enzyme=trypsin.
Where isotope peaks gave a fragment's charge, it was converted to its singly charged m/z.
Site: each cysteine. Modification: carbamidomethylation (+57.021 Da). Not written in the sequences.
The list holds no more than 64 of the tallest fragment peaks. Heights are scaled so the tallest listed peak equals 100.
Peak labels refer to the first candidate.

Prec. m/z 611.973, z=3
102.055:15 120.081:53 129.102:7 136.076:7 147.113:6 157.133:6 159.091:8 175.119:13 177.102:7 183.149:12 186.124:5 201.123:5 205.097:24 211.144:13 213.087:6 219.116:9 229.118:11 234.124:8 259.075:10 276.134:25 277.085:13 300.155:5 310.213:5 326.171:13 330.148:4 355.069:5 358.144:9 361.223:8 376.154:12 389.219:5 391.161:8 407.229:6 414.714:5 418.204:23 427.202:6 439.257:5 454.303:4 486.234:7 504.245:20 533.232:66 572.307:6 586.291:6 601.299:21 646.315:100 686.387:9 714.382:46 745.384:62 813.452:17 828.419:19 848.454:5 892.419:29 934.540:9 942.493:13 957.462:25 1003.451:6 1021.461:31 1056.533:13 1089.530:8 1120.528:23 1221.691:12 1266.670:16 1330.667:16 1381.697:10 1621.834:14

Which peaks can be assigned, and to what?
- y5, 646.315
- y4, 533.232
- y6, 745.384
- immonium F, 120.081
- b7, 714.382
- y8, 1021.461
- y7, 892.419
- b3, 276.134
- y8-CH4SO, 957.462
- b2, 205.097
- y3, 418.204
- y9, 1120.528
- b6, 601.299
- b5, 504.245
- y7-CH4SO, 828.419
- b8, 813.452
- y11-CH4SO, 1266.670
- y11, 1330.667
- immonium E, 102.055
- y9-CH4SO, 1056.533
- b9, 942.493
- y1, 175.119
- int(PI), 211.144
- int(EM[Oxidation]), 277.085
- int(IDP), 326.171
- int(PI-CO), 183.149
- int(VEM[Oxidation]), 376.154
- int(ID), 229.118
- int(EM[Oxidation]-H2O), 259.075
- y12-CH4SO, 1381.697
- int(VEM[Oxidation]-H2O), 358.144
- a7, 686.387
- b10, 1089.530
- a4, 361.223
- a2, 177.102
- b5-H2O, 486.234
- y8-H2O, 1003.451
- int(DP), 213.087
- int(PIVEM[Oxidation]), 586.291
- int(ID-CO), 201.123
- int(PIV), 310.213
- int(AID), 300.155
- int(IDPI), 439.257
- b4, 389.219

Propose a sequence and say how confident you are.
FGAIDPIVEM[Oxidation]VIDNER - 0.99